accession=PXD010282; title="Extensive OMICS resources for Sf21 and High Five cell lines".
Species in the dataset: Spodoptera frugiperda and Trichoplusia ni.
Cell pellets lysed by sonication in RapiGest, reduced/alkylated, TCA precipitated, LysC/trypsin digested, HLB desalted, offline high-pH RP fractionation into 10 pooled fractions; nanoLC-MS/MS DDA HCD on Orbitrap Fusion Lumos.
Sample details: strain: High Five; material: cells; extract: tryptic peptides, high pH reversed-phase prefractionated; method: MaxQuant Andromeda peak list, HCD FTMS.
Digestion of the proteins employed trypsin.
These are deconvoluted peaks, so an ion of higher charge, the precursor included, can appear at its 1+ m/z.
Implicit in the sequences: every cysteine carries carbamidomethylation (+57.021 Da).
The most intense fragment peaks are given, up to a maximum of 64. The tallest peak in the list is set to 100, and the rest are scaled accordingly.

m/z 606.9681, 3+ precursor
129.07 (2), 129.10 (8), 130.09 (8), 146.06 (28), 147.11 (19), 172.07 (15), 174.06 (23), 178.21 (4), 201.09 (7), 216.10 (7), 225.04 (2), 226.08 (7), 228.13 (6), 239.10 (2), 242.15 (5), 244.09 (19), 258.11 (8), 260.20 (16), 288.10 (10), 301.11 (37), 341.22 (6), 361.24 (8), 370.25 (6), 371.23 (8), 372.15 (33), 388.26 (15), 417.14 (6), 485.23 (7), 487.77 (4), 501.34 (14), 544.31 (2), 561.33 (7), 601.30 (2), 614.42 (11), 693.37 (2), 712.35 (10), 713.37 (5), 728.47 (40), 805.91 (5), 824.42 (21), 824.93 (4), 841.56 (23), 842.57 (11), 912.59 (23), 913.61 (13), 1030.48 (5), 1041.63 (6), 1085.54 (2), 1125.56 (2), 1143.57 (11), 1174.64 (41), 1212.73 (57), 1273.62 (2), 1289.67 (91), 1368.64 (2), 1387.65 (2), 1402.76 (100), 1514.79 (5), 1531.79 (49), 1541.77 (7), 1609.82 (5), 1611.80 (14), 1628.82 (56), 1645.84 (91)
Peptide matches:
1. (+42.01)-MNELDSLRQEAETLK, 99%
Modified residues: acetylation on the N-terminus | Formula: C75H127N21O29S | Protein: Guanine nucleotide-binding protein G(I)/G(S)/G(T) subunit beta-1 (LOC113496053, A0A7E5VRL3) | Observed mass: 1817.882 Da | Order not fixed by the main ion series: R8-E10, A11-E12
Peak assignments:
129.07 2 unassigned
129.10 8 y1-H2O+
130.09 8 y1-NH3+
146.06 28 a1+
147.11 19 y1+
172.07 15 unassigned
174.06 23 b1+
178.21 4 unassigned
201.09 7 internal EA
216.10 7 internal NE-CO
225.04 2 unassigned
226.08 7 internal NE-H2O
228.13 6 unassigned
239.10 2 unassigned
242.15 5 unassigned
244.09 19 internal NE
258.11 8 internal QE
260.20 16 y2+
288.10 10 b2+
301.11 37 unassigned
341.22 6 unassigned
361.24 8 y3+
370.25 6 unassigned
371.23 8 unassigned
372.15 33 unassigned
388.26 15 unassigned
417.14 6 b3+
485.23 7 unassigned
487.77 4 y8++
501.34 14 unassigned
544.31 2 y9++
561.33 7 y5+
601.30 2 parent-NH3+++
614.42 11 unassigned
693.37 2 y12-NH3++
712.35 10 unassigned
713.37 5 unassigned
728.47 40 unassigned
805.91 5 unassigned
824.42 21 unassigned
824.93 4 unassigned
841.56 23 unassigned
842.57 11 unassigned
912.59 23 unassigned
913.61 13 unassigned
1030.48 5 unassigned
1041.63 6 unassigned
1085.54 2 unassigned
1125.56 2 unassigned
1143.57 11 unassigned
1174.64 41 y10+
1212.73 57 unassigned
1273.62 2 unassigned
1289.67 91 y11+
1368.64 2 unassigned
1387.65 2 unassigned
1402.76 100 y12+
1514.79 5 unassigned
1531.79 49 y13+
1541.77 7 unassigned
1609.82 5 unassigned
1611.80 14 unassigned
1628.82 56 y14-NH3+
1645.84 91 y14+